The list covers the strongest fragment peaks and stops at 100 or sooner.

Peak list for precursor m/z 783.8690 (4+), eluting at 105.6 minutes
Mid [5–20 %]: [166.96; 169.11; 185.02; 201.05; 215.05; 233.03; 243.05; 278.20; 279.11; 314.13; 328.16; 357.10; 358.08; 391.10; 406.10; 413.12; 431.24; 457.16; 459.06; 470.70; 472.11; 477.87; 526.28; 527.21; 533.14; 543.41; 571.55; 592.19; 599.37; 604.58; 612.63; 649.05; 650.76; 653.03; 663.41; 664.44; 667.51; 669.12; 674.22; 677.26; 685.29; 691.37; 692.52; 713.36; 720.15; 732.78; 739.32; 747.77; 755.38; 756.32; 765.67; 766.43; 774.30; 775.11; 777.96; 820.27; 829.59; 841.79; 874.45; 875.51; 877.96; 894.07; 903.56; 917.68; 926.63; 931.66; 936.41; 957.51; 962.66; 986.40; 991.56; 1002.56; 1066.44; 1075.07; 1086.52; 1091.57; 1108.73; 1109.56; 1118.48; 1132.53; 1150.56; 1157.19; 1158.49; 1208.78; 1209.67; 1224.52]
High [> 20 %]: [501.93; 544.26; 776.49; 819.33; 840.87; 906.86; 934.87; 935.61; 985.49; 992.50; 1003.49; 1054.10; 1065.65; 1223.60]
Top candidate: CPETLFQPSFIGMESAGIHETTYNSIMK as its M+1 isotope, 90%
Assigned peaks: 201.05 = b_2; 278.20 = y_2; 413.12 = b_4-H2O; 431.24 = b_4; 526.28 = b_5-H2O; 544.26 = b_5; 691.37 = b_6; 755.38 = y_6; 776.49 = y_14++; 819.33 = b_7; 820.27 = b_7 isotope; 840.87 = y_15++; 906.86 = y_16++; 934.87 = y_17++ or y_25+++; 957.51 = y_8; 985.49 = b_9-H2O; 991.56 = y_18++; 1003.49 = b_9; 1086.52 = y_9; 1108.73 = y_20++; 1132.53 = b_10-H2O; 1150.56 = b_10; 1157.19 = y_21++; 1223.60 = y_10; 1224.52 = y_10 isotope

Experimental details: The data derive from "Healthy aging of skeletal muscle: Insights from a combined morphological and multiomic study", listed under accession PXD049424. The sample is from Homo sapiens. The sample: material: skeletal muscle biopsy; clinical group: healthy (no neuromuscular disorder); extract: whole tissue protein lysate, tryptic digest. Proteins were digested with trypsin. MS instrument: Orbitrap Fusion Lumos | fragmentation: HCD. Fragment masses are of low resolution, good to about 0.5 m/z.